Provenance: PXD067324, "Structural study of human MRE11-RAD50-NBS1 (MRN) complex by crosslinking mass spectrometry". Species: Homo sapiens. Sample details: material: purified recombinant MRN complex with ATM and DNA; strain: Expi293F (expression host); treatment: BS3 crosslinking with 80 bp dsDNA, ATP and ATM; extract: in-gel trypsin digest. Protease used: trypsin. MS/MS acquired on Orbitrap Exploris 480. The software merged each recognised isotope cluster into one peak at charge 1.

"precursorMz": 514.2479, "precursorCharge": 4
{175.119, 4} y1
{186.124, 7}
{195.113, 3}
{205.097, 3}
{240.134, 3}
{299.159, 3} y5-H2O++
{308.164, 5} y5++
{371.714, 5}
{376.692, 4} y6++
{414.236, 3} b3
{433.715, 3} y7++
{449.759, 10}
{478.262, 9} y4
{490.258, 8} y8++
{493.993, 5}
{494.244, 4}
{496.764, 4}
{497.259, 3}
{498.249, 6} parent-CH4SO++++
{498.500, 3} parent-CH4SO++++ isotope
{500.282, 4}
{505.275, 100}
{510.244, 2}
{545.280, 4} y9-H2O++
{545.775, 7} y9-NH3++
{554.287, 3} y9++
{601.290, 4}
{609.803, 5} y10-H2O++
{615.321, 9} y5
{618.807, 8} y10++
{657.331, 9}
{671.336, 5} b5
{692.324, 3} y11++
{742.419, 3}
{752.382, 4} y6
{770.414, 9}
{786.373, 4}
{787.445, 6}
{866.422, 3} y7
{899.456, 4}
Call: K[Carbamidomethyl]LDQEM[Oxidation]EQLNHHTTTR
How sure: 0.70
Other possibilities: [Carbamidomethyl]-KLDQEM[Oxidation]EQLNHHTTTR (0.20)
Same sequence; the site is what is uncertain.
From protein: DNA repair protein RAD50 (RAD50, Q92878); Position in protein: 520-535